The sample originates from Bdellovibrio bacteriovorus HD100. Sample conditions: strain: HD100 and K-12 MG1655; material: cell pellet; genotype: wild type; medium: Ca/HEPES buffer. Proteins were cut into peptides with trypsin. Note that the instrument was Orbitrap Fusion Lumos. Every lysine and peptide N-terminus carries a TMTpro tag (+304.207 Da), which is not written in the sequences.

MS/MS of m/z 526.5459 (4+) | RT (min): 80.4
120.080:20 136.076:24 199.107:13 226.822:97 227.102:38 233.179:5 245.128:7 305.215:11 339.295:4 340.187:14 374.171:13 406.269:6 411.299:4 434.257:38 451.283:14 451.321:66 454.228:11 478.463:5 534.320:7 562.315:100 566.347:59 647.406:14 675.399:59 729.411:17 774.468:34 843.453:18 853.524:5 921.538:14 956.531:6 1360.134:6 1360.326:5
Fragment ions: 451.32: y1 +K, 566.35: y2 +D, 729.41: y3 +Y, 843.45: y4 +N, 956.53: y5 +I, 434.26: b1 +E, 562.32: b2 +Q, 675.40: b3 +I, 774.47: b4 +V, 921.54: b5 +F, 534.32: a2, 647.41: a3, 199.11: internal PE-CO, 227.10: internal PE, 245.13: internal FP, 340.19: internal PEI, 374.17: internal FPE, 454.23: internal PEIN, 120.08: immonium F, 136.08: immonium Y, 305.22: cleaved tag
Sequence: EQIVFPEINYDK
Conf.: high
Precursor mass error: -0.0 ppm | Source protein: Large ribosomal subunit protein uL5 (rplE, Q6MJ25) | Protein positions: 134-145 | Organism: Bdellovibrio bacteriovorus